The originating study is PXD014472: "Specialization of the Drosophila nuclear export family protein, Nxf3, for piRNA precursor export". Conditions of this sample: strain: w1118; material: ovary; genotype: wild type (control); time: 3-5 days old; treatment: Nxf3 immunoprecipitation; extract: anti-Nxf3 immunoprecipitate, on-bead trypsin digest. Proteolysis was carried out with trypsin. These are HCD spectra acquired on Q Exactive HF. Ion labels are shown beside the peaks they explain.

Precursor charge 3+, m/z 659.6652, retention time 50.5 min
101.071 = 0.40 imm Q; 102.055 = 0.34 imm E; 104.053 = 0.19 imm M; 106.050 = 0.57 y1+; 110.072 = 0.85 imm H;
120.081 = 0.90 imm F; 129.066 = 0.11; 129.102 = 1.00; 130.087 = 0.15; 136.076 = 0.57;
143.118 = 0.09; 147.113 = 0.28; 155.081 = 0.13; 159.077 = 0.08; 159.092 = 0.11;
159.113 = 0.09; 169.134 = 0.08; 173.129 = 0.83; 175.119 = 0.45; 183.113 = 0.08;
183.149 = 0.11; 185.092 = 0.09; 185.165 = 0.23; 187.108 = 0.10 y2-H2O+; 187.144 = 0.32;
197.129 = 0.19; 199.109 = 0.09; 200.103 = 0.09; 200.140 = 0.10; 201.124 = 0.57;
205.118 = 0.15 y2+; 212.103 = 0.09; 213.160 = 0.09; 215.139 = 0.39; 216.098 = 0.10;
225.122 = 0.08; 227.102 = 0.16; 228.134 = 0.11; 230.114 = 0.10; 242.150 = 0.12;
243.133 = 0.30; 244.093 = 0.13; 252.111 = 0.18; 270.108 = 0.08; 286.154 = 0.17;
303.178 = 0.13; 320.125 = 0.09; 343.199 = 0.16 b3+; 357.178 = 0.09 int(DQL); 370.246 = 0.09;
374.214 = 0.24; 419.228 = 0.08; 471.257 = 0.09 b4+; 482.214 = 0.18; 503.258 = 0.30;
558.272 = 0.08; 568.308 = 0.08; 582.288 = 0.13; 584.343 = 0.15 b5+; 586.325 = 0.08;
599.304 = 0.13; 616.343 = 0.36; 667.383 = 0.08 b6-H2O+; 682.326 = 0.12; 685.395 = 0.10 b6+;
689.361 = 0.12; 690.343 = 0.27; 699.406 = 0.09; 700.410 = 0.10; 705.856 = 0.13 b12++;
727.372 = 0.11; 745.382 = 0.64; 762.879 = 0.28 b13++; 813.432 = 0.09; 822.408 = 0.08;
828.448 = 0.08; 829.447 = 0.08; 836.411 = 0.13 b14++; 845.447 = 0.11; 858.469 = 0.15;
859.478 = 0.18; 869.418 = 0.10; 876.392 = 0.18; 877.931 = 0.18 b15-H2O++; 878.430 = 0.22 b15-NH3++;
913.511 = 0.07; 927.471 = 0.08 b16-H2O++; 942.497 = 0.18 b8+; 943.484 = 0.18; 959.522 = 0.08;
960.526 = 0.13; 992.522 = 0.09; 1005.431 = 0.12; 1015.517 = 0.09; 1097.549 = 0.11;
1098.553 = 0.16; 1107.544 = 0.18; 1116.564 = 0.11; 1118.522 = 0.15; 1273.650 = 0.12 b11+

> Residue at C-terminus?
The residue is serine (S).

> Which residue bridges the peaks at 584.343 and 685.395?
The residue matching the gap of 101.052 is threonine (T), residue mass 101.048.

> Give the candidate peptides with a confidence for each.
KVDQLTQEMSIHNFTVS (very high, 99%)

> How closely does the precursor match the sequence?
m/z calculated: 659.6631. Resulting error: +3.3 ppm.